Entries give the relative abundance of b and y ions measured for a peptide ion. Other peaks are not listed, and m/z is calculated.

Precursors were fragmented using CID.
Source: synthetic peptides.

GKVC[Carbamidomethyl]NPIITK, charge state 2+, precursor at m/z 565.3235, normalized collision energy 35
186.124	28	b2
248.160	33	y2
285.192	22	b3
361.245	22	y3
385.205	11	b7(2+)
445.223	11	b4
472.765	6	y8(2+)
474.329	17	y4
492.271	6	b9(2+)
536.813	22	y9(2+)
559.266	11	b5
571.381	11	y5
656.318	6	b6
685.424	28	y6
769.403	11	b7
845.455	83	y7
882.487	72	b8
944.523	100	y8
983.534	17	b9

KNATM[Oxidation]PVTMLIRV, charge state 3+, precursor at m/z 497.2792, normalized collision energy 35
194.139	6	y3(2+)
250.681	2	y4(2+)
274.187	7	y2
281.636	3	b5(2+)
314.182	2	b3
316.202	7	y5(2+)
330.163	4	b6(2+)
366.725	30	y6(2+)
379.697	74	b7(2+)
387.271	24	y3
415.230	4	b4
416.260	6	y7(2+)
430.221	36	b8(2+)
464.786	25	y8(2+)
500.355	6	y4
538.304	3	y9(2+)
552.283	25	b10(2+)
562.265	25	b5
588.828	2	y10(2+)
608.825	3	b11(2+)
624.346	9	y11(2+)
631.396	26	y5
659.318	3	b6
681.368	4	y12(2+)
686.876	52	b12(2+)
732.444	100	y6
758.387	9	b7
859.434	4	b8
928.565	1	y8
990.475	1	b9

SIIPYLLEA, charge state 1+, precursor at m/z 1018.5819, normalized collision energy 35
574.324	6	b5
687.408	34	b6
705.382	100	y6
800.492	36	b7
818.466	15	y7
929.534	49	b8

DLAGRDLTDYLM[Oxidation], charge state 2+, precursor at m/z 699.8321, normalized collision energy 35
229.118	9	b2
279.137	25	y2
300.155	6	b3
314.656	1	b6(2+)
357.177	12	b4
371.198	4	b7(2+)
442.201	22	y3
479.235	15	b9(2+)
513.278	13	b5
521.747	10	y8(2+)
550.258	15	y9(2+)
557.228	27	y4
560.767	16	b10(2+)
585.777	40	y10(2+)
617.309	31	b11(2+)
628.305	28	b6
642.319	34	y11(2+)
658.275	36	y5
741.389	36	b7
771.359	4	y6
842.437	42	b8
886.386	10	y7
957.464	42	b9
1042.487	16	y8
1099.509	15	y9
1120.527	57	b10
1170.546	15	y10
1233.611	100	b11

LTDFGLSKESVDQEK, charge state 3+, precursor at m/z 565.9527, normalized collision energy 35
215.139	11	b2
330.166	3	b3
404.214	4	y3
431.737	1	b8(2+)
477.234	4	b4
481.743	3	y8(2+)
496.258	6	b9(2+)
519.241	9	y4
525.259	9	y9(2+)
534.256	3	b5
539.774	6	b10(2+)
581.801	3	y10(2+)
589.309	3	b11(2+)
610.312	18	y11(2+)
618.309	5	y5
647.340	8	b6
683.846	16	y12(2+)
705.341	9	y6
734.372	3	b7
741.360	100	y13(2+)
775.373	4	b14(2+)
791.883	61	y14(2+)
834.384	6	y7
1078.542	1	b10

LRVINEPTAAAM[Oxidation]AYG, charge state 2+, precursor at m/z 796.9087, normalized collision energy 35
239.103	1	y2
270.192	2	b2
310.140	3	y3
369.261	3	b3
457.175	6	y4
482.345	7	b4
497.788	2	b9(2+)
528.212	7	y5
568.825	3	b11(2+)
596.388	10	b5
599.249	8	y6
642.342	22	b12(2+)
670.286	13	y7
677.861	55	b13(2+)
725.430	34	b6
759.393	100	b14(2+)
771.334	4	y8
822.483	1	b7
868.387	28	y9
923.531	11	b8
994.568	20	b9
997.430	5	y10
1065.605	22	b10
1111.472	6	y11
1136.642	15	b11
1224.557	2	y12
1283.678	10	b12
1323.625	3	y13
1354.715	4	b13

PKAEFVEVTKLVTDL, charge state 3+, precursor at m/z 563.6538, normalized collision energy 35
247.129	7	y2
336.689	3	b6(2+)
348.177	14	y3
395.239	2	y7(2+)
401.211	7	b7(2+)
444.774	6	y8(2+)
447.245	4	y4
450.745	12	b8(2+)
501.269	6	b9(2+)
509.295	1	y9(2+)
621.858	7	b11(2+)
671.392	80	b12(2+)
672.372	35	b6
688.424	8	y6
721.916	40	b13(2+)
732.403	2	y13(2+)
779.430	100	b14(2+)
789.472	17	y7
801.414	10	b7
888.540	7	y8
900.483	3	b8
1001.530	2	b9
1017.583	3	y9

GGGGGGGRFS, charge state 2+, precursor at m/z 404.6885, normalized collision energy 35
172.072	14	b3
229.093	31	b4
253.118	22	y2
278.633	2	b8(2+)
286.115	38	b5
290.646	19	y6(2+)
319.156	12	y7(2+)
343.136	29	b6
347.667	73	y8(2+)
352.167	55	b9(2+)
376.178	100	y9(2+)
409.219	1	y3
466.241	37	y4
523.262	72	y5
556.259	17	b8
580.284	67	y6
637.305	29	y7
694.327	10	y8
703.327	21	b9
751.348	2	y9

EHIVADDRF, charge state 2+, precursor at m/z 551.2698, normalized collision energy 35
166.086	2	y1
267.109	38	b2
322.187	15	y2
380.193	57	b3
418.219	2	y7(2+)
437.214	62	y3
468.730	15	b8(2+)
479.261	16	b4
486.749	16	y8(2+)
623.278	82	y5
665.325	22	b6
722.347	100	y6
780.352	4	b7
835.431	76	y7
936.453	1	b8

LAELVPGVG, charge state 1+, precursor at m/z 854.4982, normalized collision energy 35
314.171	8	b3
329.182	36	y4
427.255	11	b4
428.250	3	y5
526.324	77	b5
623.376	2	b6
680.398	8	b7
741.414	1	y8
779.466	100	b8

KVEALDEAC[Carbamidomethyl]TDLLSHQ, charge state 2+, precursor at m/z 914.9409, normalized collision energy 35
284.135	6	y2
357.213	4	b3
371.167	14	y3
428.250	3	b4
428.724	3	b8(2+)
484.251	9	y4
487.224	1	y8(2+)
541.334	12	b5
559.263	2	b10(2+)
587.264	1	y10(2+)
597.336	17	y5
616.777	2	b11(2+)
644.777	2	y11(2+)
656.361	26	b6
673.319	4	b12(2+)
701.319	3	y12(2+)
712.362	13	y6
729.861	3	b13(2+)
736.838	5	y13(2+)
773.377	4	b14(2+)
785.404	34	b7
801.359	6	y14(2+)
813.410	13	y7
841.906	100	b15(2+)
850.893	25	y15(2+)
856.441	15	b8
973.441	22	y8
1016.472	7	b9
1044.478	26	y9
1117.519	6	b10
1173.521	32	y10
1232.546	17	b11
1288.547	31	y11
1345.630	13	b12
1401.631	8	y12
1458.714	25	b13
1472.669	10	y13
1545.746	15	b14
1601.711	7	y14
1682.805	2	b15
1700.780	5	y15